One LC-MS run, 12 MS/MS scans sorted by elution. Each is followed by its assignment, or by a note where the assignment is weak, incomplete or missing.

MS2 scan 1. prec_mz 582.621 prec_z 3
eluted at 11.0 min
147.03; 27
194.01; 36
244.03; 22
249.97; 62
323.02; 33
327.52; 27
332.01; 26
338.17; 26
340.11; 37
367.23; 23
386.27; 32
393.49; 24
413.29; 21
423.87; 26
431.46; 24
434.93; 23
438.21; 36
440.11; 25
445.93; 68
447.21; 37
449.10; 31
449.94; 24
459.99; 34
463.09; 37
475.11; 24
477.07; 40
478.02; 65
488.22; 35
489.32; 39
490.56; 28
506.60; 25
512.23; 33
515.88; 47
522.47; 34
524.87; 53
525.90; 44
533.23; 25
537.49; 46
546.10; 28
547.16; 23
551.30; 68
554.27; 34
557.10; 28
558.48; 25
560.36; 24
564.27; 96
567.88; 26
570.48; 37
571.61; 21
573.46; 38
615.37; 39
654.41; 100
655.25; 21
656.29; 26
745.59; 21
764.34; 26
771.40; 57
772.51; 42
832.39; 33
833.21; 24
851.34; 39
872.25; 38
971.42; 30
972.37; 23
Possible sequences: no reliable match
Precursor neutral mass: 1744.841 Da

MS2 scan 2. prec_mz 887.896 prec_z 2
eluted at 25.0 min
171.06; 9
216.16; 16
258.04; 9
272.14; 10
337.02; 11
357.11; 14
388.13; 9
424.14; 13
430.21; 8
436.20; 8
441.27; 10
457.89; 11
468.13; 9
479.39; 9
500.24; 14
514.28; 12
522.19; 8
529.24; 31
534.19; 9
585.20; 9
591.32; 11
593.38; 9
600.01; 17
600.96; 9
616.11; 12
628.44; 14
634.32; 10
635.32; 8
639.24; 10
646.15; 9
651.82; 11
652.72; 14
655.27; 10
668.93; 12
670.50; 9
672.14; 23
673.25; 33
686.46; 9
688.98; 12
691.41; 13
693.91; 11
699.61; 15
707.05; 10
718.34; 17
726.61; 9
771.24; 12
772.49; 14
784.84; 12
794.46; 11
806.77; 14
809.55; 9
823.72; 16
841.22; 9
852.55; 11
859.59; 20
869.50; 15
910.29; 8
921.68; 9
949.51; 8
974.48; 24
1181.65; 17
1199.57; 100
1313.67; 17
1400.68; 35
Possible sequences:
1. TSSVSNPQDSVGSPC[Carbamidomethyl]SR[Label:13C(6)15N(4)], 99%
Molecular formula: C62[13C]6H113N19[15N]4O30S
Precursor neutral mass: 1773.777 Da
Marked peaks: 171.06: b2-H2O, 272.14: y2, 430.21: y8++, 529.24: y4, 655.27: b7-H2O or y6-H2O, 673.25: y6, 772.49: y7, 859.59: y8, 974.48: y9, 1199.57: y11, 1313.67: y12, 1400.68: y13

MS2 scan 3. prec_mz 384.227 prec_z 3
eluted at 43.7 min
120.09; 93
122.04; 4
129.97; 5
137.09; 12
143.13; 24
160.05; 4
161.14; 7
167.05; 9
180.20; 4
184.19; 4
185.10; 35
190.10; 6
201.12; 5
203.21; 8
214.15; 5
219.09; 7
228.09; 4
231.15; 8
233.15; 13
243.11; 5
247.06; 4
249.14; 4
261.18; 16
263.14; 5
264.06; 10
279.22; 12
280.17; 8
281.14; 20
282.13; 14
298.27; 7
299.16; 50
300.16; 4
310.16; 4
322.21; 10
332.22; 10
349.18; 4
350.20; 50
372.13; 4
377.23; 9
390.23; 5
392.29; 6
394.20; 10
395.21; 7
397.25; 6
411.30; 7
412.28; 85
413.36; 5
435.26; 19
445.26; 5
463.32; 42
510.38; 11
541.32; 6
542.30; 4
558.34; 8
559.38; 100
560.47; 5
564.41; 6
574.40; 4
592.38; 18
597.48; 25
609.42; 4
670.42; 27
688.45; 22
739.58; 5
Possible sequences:
1. K[Label:13C(6)15N(2)]AAALEFLNR[Label:13C(6)15N(4)], 99%
Molecular formula: C39[13C]12H85N9[15N]6O14
Precursor neutral mass: 1149.659 Da
Marked peaks: 120.09: immonium F, 180.20: a2, 185.10: y1, 261.18: b3-H2O, 279.22: b3, 281.14: y2-H2O, 299.16: y2, 322.21: a4, 332.22: b4-H2O, 350.20: b4, 394.20: y3-H2O, 412.28: y3, 413.36: y3 isotope, 463.32: b5, 541.32: y4-H2O, 559.38: y4, 560.47: y4 isotope, 574.40: b6-H2O, 592.38: b6, 670.42: y5-H2O, 688.45: y5, 739.58: b7

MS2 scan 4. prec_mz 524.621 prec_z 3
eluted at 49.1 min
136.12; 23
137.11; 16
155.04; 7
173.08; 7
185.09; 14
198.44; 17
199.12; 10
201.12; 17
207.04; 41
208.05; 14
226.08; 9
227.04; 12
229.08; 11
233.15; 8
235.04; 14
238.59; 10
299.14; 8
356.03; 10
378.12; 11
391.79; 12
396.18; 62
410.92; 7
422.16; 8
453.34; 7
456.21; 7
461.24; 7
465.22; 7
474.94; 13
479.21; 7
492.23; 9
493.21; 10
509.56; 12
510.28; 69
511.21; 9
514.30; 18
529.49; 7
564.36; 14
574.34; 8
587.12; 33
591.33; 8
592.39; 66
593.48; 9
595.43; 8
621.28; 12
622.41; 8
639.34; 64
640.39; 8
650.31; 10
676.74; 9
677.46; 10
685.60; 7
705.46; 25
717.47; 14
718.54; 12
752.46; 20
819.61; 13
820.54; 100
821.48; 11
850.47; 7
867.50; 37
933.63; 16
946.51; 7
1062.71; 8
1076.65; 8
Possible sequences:
1. K[Label:13C(6)15N(2)]GVEGLIDIENPNR[Label:13C(6)15N(4)], 99%
Molecular formula: C54[13C]12H112N14[15N]6O23
Precursor neutral mass: 1570.841 Da
Marked peaks: 185.09: y1, 299.14: y2, 396.18: y3, 410.92: b8++, 422.16: b4, 461.24: b5-H2O, 479.21: b5, 492.23: y4-H2O, 510.28: y4, 511.21: y4 isotope, 564.36: a6, 574.34: b6-H2O, 592.39: b6, 593.48: b6 isotope, 621.28: y5-H2O, 639.34: y5, 685.60: b13-H2O++, 705.46: b7, 752.46: y6, 820.54: b8, 821.48: b8 isotope, 850.47: y7-NH3, 867.50: y7, 933.63: b9, 1062.71: b10

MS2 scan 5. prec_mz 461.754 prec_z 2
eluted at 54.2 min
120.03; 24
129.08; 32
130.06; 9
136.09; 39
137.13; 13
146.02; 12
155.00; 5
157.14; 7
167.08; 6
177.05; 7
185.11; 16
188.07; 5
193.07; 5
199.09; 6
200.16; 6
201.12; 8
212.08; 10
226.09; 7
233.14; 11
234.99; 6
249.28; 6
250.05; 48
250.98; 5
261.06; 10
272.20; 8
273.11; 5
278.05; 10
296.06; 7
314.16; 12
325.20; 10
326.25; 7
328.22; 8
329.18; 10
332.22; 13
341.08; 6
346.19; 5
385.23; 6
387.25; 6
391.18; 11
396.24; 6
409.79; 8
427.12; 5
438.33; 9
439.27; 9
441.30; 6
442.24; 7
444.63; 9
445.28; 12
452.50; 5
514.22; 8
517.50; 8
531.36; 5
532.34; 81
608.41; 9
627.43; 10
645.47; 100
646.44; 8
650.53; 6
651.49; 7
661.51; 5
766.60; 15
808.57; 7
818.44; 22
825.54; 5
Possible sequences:
1. NYLSIFR[Label:13C(6)15N(4)], 99%
Molecular formula: C37[13C]6H65N7[15N]4O11
Precursor neutral mass: 921.493 Da
Marked peaks: 120.03: immonium F, 136.09: immonium Y, 167.08: y1-H2O, 185.11: y1, 250.05: a2, 261.06: b2-NH3, 278.05: b2, 314.16: y2-H2O, 332.22: y2, 391.18: b3, 445.28: y3, 532.34: y4, 627.43: y5-H2O, 645.47: y5, 646.44: y5 isotope, 808.57: y6

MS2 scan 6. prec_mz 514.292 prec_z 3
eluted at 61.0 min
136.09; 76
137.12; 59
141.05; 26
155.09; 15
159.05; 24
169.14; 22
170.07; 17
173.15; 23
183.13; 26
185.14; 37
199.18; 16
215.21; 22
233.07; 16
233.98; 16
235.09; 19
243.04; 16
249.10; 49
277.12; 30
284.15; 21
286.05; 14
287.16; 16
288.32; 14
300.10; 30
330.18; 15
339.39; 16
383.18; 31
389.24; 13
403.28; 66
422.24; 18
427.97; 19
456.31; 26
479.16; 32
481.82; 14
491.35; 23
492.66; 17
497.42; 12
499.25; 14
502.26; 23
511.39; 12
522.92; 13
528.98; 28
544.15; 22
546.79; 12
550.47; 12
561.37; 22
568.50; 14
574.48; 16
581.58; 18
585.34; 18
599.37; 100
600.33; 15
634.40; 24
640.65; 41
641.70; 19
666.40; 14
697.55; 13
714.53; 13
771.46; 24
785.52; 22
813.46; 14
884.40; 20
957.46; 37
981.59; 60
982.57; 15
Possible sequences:
1. LYFK[Label:13C(6)15N(2)]PIGDPVFAR[Label:13C(6)15N(4)], 99%
Molecular formula: C63[13C]12H111N11[15N]6O17
Precursor neutral mass: 1539.854 Da
Marked peaks: 136.09: immonium Y, 185.14: y1, 249.10: a2, 277.12: b2, 403.28: y3, 491.35: y9++, 502.26: y4, 599.37: y5, 600.33: y5 isotope, 634.40: b11-H2O++, 714.53: y12++ or y6, 771.46: y7, 981.59: y9, 982.57: y9 isotope

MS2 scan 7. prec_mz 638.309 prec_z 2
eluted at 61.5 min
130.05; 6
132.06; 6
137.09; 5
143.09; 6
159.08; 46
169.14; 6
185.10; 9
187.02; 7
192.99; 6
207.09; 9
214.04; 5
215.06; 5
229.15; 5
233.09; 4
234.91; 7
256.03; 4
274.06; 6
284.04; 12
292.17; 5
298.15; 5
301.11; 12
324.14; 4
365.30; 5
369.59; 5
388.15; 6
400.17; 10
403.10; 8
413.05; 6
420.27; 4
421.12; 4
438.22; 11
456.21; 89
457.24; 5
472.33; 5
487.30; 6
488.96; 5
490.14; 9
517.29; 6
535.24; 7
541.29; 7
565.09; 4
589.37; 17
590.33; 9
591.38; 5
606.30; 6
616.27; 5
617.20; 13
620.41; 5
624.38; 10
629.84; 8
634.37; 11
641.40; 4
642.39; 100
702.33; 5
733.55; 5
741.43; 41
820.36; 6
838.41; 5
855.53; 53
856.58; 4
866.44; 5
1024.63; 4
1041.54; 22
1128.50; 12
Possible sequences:
1. FSWNVWPSSR[Label:13C(6)15N(4)], 99%
Molecular formula: C54[13C]6H80N12[15N]4O15
Precursor neutral mass: 1274.603 Da
Marked peaks: 159.08: immonium W, 185.10: y1, 207.09: a2, 403.10: b3-H2O, 438.22: y4-H2O, 456.21: y4, 457.24: y4 isotope, 517.29: b4-H2O, 535.24: b4, 606.30: a5, 616.27: b5-H2O, 617.20: b5-NH3, 624.38: y5-H2O, 634.37: b5, 642.39: y5, 741.43: y6, 820.36: b6, 838.41: y7-NH3, 855.53: y7, 856.58: y7 isotope, 1041.54: y8, 1128.50: y9

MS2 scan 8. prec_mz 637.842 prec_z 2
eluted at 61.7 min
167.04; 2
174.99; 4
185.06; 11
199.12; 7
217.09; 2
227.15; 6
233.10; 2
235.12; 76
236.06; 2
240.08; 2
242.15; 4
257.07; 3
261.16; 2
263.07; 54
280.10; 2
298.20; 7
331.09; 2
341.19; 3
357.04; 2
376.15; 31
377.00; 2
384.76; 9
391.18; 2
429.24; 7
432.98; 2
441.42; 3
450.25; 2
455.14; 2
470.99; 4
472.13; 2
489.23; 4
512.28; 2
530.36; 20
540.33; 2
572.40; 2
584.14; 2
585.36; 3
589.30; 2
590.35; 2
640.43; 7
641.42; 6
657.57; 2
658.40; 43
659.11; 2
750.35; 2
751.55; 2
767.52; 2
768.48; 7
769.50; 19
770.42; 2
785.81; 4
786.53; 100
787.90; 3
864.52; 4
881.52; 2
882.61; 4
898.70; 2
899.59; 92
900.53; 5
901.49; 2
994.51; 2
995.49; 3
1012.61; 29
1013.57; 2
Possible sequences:
1. DFLLQQTMLR[Label:13C(6)15N(4)], 99%
Molecular formula: C50[13C]6H93N11[15N]4O16S
Precursor neutral mass: 1273.669 Da
Marked peaks: 185.06: y1, 235.12: a2, 263.07: b2, 280.10: y2-H2O, 298.20: y2, 376.15: b3, 377.00: b3 isotope, 384.76: y6-H2O++, 429.24: y3, 489.23: b4, 512.28: y4-H2O, 530.36: y4, 640.43: y5-H2O, 658.40: y5, 768.48: y6-H2O, 769.50: y6-NH3, 770.42: y6-NH3 isotope, 786.53: y6, 881.52: y7-H2O, 899.59: y7, 900.53: y7 isotope, 994.51: y8-H2O, 995.49: y8-NH3, 1012.61: y8, 1013.57: y8 isotope

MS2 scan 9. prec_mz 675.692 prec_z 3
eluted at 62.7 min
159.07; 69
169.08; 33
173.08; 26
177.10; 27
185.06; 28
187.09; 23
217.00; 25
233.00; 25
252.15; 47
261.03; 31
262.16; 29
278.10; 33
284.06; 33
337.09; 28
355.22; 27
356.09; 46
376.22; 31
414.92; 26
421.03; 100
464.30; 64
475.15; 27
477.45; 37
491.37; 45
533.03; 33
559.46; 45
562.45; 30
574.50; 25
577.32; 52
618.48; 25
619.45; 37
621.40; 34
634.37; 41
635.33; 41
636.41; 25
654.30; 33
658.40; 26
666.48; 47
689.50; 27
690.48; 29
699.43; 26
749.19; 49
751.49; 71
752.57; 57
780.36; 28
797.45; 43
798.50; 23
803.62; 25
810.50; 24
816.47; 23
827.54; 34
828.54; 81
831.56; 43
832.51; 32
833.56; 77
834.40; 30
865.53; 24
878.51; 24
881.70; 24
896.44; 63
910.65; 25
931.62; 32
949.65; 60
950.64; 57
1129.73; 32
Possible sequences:
1. YNQPFFVTSLPDDK[Label:13C(6)15N(2)]IPK[Label:13C(6)15N(2)], 60%
2. anything else, 40%
Precursor neutral mass: 2024.054 Da
Marked peaks: 252.15: y2, 278.10: b2, 414.92: y7++, 780.36: b6-NH3, 797.45: b6, 798.50: b6 isotope, 810.50: y14++ or y7-H2O, 828.54: y7, 865.53: y15-H2O++, 878.51: b7-H2O or b15-H2O++, 896.44: b7, 931.62: y16++, 1129.73: y10

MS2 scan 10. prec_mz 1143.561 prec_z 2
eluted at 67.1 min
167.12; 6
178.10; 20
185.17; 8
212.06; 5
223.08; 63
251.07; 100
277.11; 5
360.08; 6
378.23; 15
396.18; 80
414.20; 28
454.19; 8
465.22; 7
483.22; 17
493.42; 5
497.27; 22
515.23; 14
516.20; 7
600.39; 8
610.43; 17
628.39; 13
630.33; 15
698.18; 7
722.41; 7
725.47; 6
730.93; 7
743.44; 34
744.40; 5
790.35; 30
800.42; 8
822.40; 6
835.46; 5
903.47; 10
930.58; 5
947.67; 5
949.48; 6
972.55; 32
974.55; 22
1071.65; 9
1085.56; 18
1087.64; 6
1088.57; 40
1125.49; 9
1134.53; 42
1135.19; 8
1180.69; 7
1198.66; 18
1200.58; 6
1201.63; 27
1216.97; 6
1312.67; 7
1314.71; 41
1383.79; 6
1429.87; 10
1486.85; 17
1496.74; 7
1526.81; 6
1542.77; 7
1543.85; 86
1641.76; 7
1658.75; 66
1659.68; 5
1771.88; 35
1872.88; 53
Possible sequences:
1. HLYTLDGGDIINALC[Carbamidomethyl]FSPNR[Label:13C(6)15N(4)], 99%
Molecular formula: C94[13C]6H154N24[15N]4O31S
Precursor neutral mass: 2285.107 Da
Marked peaks: 167.12: y1-H2O, 185.17: y1, 223.08: a2, 251.07: b2, 378.23: y3-H2O, 396.18: y3 or b3-H2O, 414.20: b3, 465.22: y4-H2O, 483.22: y4, 497.27: b4-H2O, 515.23: b4, 600.39: a5, 610.43: b5-H2O, 628.39: b5, 630.33: y5, 725.47: b6-H2O, 743.44: b6, 744.40: b6 isotope, 790.35: y6, 800.42: b7, 903.47: y7, 972.55: b9, 974.55: y8, 1071.65: y9-NH3, 1085.56: b10, 1088.57: y9, 1134.53: parent-H2O++, 1180.69: b11-H2O, 1198.66: b11, 1201.63: y10, 1312.67: b12, 1314.71: y11, 1383.79: b13, 1429.87: y12, 1486.85: y13, 1496.74: b14, 1526.81: y14-NH3, 1543.85: y14, 1641.76: y15-NH3, 1658.75: y15, 1659.68: y15 isotope, 1771.88: y16, 1872.88: y17

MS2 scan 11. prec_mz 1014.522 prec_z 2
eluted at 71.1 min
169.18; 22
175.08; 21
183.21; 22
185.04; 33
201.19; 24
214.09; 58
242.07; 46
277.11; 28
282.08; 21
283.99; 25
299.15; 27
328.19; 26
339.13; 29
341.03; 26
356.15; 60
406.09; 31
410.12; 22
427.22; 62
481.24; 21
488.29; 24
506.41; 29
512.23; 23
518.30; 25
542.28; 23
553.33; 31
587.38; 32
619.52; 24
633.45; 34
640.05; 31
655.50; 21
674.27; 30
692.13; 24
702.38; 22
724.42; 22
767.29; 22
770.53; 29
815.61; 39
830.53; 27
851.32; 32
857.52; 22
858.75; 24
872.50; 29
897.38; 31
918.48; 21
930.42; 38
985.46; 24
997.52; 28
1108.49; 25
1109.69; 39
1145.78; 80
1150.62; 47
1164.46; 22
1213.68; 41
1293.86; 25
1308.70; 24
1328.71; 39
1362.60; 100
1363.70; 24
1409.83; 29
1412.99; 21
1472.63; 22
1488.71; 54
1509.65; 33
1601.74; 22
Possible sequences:
1. [Carbamidomethyl]-ALNALC[Carbamidomethyl]DGLIDELNQALK, 55%
2. anything else, 45%
Precursor neutral mass: 2027.029 Da
Marked peaks: 214.09: a2, 242.07: b2, 328.19: a3, 339.13: b3-NH3, 356.15: b3, 410.12: b4-NH3, 427.22: b4, 512.23: a5, 815.61: y7, 872.50: b8, 930.42: y8, 985.46: b9, 1213.68: y11, 1328.71: y12, 1488.71: y13, 1601.74: y14

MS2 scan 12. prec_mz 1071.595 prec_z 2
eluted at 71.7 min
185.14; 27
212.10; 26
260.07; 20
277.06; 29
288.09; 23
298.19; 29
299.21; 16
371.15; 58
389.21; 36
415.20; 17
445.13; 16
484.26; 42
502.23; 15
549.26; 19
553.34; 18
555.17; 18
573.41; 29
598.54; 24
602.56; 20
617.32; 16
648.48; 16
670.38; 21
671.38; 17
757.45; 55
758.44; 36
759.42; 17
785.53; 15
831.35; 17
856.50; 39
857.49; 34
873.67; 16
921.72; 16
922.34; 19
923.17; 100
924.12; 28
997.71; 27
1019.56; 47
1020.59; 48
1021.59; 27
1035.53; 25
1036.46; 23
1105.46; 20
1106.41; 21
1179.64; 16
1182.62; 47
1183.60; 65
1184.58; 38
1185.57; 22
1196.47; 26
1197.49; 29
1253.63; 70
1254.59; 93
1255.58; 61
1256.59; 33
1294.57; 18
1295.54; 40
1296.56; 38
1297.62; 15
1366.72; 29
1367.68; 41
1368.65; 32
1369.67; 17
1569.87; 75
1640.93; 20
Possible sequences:
1. [Carbamidomethyl]-VMTIAPGLFGTPLLTSLPEK, 40%
2. anything else, 60%
Precursor neutral mass: 2141.175 Da
Marked peaks: 260.07: a2, 288.09: b2, 371.15: b3-H2O, 389.21: b3, 484.26: b4-H2O, 502.23: b4, 573.41: y5 or b5, 670.38: b6, 785.53: y15++, 997.71: y9, 1569.87: y15, 1640.93: y16

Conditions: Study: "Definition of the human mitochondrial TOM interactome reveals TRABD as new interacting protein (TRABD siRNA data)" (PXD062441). Origin (species): Homo sapiens. Sample details: strain: HEK293 Flp-In T-REx; material: whole cell lysate; medium: SILAC DMEM high glucose with 10% dialyzed FBS; time: 72 h after siRNA transfection; silac mix: TRABD siRNA versus non-targeting siRNA. enzyme=trypsin. Instrument used: Orbitrap Ascend. Fragmentation used: HCD. MS2 resolution: low (0.5 m/z tolerance).